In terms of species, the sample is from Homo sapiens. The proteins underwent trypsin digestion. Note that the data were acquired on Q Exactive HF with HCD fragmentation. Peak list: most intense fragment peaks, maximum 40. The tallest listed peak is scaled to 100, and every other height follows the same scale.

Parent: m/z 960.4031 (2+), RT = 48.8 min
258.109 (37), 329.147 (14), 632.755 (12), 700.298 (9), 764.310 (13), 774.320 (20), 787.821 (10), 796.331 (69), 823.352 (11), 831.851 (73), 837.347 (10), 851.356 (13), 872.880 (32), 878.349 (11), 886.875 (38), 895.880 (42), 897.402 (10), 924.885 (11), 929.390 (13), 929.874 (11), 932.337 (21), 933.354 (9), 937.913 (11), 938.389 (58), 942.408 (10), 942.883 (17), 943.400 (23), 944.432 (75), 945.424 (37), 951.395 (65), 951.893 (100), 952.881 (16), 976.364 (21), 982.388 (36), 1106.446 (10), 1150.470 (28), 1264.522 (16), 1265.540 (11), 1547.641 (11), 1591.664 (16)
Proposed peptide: AGEAPTENPAPPTQQSSAE + a calcium ion in place of two protons (+37.947 Da) (site open)
Confidence: 40%
Lower-ranked matches: none of these [60%]
Measured neutral mass: 1918.792 Da
Annotation:
| m/z | ion |
|---|---|
| 982.388 | y9 |
| 1150.470 | y11 |
| 1264.522 | y12 |
| 1591.664 | y15 |
| 258.109 | b3 |
| 329.147 | b4 |
| 951.395 | prec-H2O++ |
| 951.893 | prec-NH3++ |